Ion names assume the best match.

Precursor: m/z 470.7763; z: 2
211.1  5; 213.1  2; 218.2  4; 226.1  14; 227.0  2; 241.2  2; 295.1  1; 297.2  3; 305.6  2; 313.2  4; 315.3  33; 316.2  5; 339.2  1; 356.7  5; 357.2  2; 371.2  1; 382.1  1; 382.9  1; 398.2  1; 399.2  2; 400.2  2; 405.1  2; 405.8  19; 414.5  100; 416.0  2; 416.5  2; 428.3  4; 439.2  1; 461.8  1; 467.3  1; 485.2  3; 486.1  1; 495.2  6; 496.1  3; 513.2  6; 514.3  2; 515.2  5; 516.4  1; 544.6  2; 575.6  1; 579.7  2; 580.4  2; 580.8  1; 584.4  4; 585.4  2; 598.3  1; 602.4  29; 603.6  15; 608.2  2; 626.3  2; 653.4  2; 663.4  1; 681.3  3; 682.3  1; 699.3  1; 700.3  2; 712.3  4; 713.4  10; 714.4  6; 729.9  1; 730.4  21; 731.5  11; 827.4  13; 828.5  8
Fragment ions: y8^2 = 414.5; y3 = 315.3; y6 = 602.4; y7 = 730.4; y6 iso1 = 603.6; y8 = 827.4; y7 iso1 = 731.5; y7-NH3 = 713.4; y8 iso1 = 828.5; b5 = 513.2; y7-NH3 iso1 = 714.4; b5-H2O = 495.2; y5 = 515.2; b2 = 211.1; y2 = 218.2; y6-H2O = 584.4; y7-H2O = 712.3; y4 = 428.3; y3-H2O = 297.2; b6 = 626.3; b5 iso1 = 514.3; y5 iso1 = 516.4
Suggested sequence: LPQSSLPAK
ID confidence: very high, 99%
Not ruled out: none
PTMs: none; Molecular formula: C42H73N11O13; Calculated monoisotopic mass: 939.5389 Da; Mass error: -0.9 ppm; Matched intensity: 72%; Bonds covered: 7 of 8; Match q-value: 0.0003; Order not fixed by the main ion series: A8-K9

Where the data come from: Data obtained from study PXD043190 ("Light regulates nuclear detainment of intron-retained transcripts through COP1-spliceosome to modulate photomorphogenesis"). Sampled organism(s): Arabidopsis thaliana. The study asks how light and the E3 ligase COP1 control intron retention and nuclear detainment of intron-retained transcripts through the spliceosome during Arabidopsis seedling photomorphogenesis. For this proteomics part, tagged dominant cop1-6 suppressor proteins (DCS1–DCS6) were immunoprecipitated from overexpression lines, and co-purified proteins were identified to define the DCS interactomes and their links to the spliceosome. Experimental condition: genotype: DCS5 overexpression (YFP tag); treatment: immunoprecipitation bait DCS5 (YFP tag). Proteins were subjected to digestion with trypsin. Fragmentation: HCD; instrument: Orbitrap Fusion. Low-resolution MS/MS; allow 0.5 m/z on fragment masses.